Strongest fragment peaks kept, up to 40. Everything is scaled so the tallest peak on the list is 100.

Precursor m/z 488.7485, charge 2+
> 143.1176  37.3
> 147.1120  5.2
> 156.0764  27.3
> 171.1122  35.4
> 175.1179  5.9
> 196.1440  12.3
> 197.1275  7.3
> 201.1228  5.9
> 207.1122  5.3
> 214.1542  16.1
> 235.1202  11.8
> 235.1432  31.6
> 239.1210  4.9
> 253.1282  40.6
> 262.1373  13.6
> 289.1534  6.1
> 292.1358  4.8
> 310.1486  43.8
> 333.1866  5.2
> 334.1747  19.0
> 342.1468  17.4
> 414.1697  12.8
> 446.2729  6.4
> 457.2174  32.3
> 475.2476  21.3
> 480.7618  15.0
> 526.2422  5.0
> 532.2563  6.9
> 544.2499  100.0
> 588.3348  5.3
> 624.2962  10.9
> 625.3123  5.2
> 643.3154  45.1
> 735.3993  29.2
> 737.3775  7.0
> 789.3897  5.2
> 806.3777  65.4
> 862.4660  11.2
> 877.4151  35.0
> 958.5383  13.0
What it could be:
1. VAYVSFGPH, probability 99%
Modified residues: none
Chemical formula: C47H65N11O12
Theoretical neutral mass: 975.4814 Da
Error: +1.1 ppm
Share of listed intensity explained: 64%
Bonds covered: 8 of 8
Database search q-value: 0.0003
Protein match: Large ribosomal subunit protein eL14 (RPL14, P50914)
Position in protein: 12-20
Measured neutral mass: 975.482 Da
Cleavage: one end was not made by the enzyme
Fragment ions:
mz,ion
143.12,a2
156.08,y1
171.11,b2
235.12,y2-H2O
253.13,y2
310.15,y3
334.17,b3
457.22,y4
526.24,y5-H2O
544.25,y5
625.31,y6-H2O
643.32,y6
806.38,y7
877.42,y8

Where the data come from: The sample was sourced from Homo sapiens. The sample: strain: HCT116; material: cells; treatment: doxorubicin and biotin; dose: doxorubicin 1 µM; biotin 50 µM; time: 24 h; medium: McCoy's 5A with dialyzed FBS; extract: streptavidin enrichment of biotinylated proteins. The protease used was trypsin. For these measurements the instrument was Q Exactive. Peaks come from MaxQuant's processed lists, in which most multiply charged fragments are given as 1+.